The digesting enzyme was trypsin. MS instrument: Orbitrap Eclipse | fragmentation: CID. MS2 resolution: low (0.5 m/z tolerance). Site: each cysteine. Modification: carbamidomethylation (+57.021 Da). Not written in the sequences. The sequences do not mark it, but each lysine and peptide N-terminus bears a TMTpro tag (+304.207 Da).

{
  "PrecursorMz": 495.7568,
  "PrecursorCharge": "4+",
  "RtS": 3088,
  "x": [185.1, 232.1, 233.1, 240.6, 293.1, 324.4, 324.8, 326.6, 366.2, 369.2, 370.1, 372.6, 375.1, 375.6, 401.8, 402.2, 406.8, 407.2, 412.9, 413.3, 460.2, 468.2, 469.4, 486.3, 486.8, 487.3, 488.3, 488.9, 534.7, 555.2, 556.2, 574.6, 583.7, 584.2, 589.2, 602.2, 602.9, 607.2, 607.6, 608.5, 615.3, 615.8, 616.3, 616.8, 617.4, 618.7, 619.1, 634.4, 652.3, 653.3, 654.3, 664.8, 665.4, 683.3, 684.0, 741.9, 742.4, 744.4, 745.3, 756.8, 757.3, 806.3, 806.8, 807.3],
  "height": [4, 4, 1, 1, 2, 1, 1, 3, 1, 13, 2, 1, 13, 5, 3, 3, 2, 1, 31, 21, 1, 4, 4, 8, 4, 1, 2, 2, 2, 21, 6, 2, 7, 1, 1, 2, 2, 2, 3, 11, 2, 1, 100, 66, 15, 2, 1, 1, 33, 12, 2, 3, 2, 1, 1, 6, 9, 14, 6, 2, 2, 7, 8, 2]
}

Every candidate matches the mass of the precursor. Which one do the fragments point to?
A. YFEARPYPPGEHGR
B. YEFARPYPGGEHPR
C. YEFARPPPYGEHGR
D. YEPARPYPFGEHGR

YFEARPYPPGEHGR, listed as A.

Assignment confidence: very strong
Ions assigned: 185.1 y3²⁺ | 232.1 y2 | 326.6 y6²⁺ | 369.2 y3 | 370.1 y3 isotope | 375.1 y7²⁺ | 412.9 y11³⁺ | 468.2 b1 | 486.3 b5²⁺ | 555.2 y5 | 556.2 y5 isotope | 615.3 b2 | 616.3 b7²⁺ | 652.3 y6 | 653.3 y6 isotope | 664.8 b8²⁺ | 741.9 b10²⁺ | 744.4 b3 | 745.3 b3 isotope | 756.8 y13²⁺ | 806.8 b11²⁺